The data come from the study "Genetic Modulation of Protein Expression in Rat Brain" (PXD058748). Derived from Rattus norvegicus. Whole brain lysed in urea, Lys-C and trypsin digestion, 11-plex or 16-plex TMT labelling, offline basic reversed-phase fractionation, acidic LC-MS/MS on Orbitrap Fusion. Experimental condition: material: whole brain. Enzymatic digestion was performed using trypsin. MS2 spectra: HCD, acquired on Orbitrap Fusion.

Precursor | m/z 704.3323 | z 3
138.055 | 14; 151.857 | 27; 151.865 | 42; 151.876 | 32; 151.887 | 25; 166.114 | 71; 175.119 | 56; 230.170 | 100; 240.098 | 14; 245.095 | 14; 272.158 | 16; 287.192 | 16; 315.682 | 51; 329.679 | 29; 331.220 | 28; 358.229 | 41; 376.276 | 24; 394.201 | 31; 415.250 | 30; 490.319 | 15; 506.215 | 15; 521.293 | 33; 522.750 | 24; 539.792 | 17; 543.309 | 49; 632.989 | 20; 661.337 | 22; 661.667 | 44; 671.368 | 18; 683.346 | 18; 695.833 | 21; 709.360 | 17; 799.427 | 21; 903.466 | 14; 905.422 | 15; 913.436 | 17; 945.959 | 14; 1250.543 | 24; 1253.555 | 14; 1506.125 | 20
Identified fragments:
y2(2+) 166.114
y1 175.119
whole tag 230.170
b1 287.192
y2 331.220
b2 358.229
b3 415.250
b4 543.309
b5 671.368
b6 799.427
Top hit: [TMT6plex]-GAGQQQSQEM[Oxidation]M[Oxidation]EVDRR (near certain)
Modifications: a TMT 6/10/11-plex tag on the N-terminus, oxidation on M10 and oxidation on M11
Error: +0.8 ppm
Bonds covered: 8 of 15
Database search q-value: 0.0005
Source protein: Protein phosphatase 1 regulatory subunit 7 (Ppp1r7, Q5HZV9)
Taxon: Rattus norvegicus
Residues the ladder does not order: S7-D14